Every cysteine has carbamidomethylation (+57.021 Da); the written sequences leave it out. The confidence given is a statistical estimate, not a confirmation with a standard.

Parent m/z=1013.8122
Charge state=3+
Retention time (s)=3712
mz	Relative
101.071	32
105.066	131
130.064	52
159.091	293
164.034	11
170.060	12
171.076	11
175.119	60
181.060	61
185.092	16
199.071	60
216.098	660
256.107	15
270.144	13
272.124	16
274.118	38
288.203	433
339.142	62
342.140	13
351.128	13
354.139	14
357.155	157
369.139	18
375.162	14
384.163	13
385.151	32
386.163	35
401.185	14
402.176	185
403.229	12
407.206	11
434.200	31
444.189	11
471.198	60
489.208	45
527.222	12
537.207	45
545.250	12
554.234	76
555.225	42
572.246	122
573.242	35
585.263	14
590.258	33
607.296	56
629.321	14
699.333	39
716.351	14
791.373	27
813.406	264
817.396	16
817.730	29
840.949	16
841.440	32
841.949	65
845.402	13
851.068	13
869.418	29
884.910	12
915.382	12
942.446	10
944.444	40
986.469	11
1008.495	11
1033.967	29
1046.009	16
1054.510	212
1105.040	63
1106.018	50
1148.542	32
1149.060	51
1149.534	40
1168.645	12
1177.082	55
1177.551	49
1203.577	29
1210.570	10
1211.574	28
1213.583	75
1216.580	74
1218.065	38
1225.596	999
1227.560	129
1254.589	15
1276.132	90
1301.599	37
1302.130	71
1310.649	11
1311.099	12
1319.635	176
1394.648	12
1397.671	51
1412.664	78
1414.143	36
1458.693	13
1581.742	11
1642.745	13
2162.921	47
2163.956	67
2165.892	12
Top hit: SQWSTPGSTPSRWPSPSPTAMPSPEDLR
Match confidence: 99%
Molecular formula: C132H199N37O44S
Bonds covered: 19 of 27
Taxon: Homo sapiens
Precursor neutral mass: 3038.415 Da
Matched peaks: 101.071: immonium Q, 159.091: immonium W, 175.119: y_1, 185.092: int(PS), 199.071: b_2-NH3, 216.098: b_2, 256.107: int(WS-H2O), 270.144: int(PTA), 272.124: int(SPS), 274.118: int(WS), 288.203: y_2, 357.155: int(WST-H2O), 375.162: int(WST), 384.163: b_3-H2O, 385.151: b_3-NH3, 401.185: int(PTAM), 402.176: b_3, 403.229: y_3, 407.206: y_7(2+), 471.198: b_4-H2O, 489.208: b_4, 572.246: b_5-H2O, 590.258: b_5, 607.296: y_11(2+), 629.321: y_5, 699.333: y_13(2+), 716.351: y_6, 791.373: y_15(2+), 813.406: y_7, 915.382: b_9-NH3, 944.444: y_8, 1046.009: y_19-NH3(2+), 1054.510: y_19(2+), 1105.040: y_20(2+), 1148.542: y_21(2+), 1177.082: y_22(2+), 1213.583: y_11, 1216.580: y_23-H2O(2+), 1225.596: y_23(2+), 1254.589: b_24(2+), 1276.132: y_24(2+), 1310.649: y_25-H2O(2+), 1311.099: y_25-NH3(2+), 1319.635: y_25(2+), 1397.671: y_13, 1412.664: y_26(2+), 1458.693: b_13, 1581.742: y_15, 1642.745: b_15

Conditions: Origin (species): Homo sapiens. Part of the Human Proteome Project chromosome-centric effort to find missing proteins in ejaculated human spermatozoa. Sperm proteins were fractionated and analysed by shotgun LC-MS/MS, with candidate missing proteins validated by targeted LC-SRM and antibody-based methods. The sample: material: ejaculated spermatozoa. Frag. method: HCD.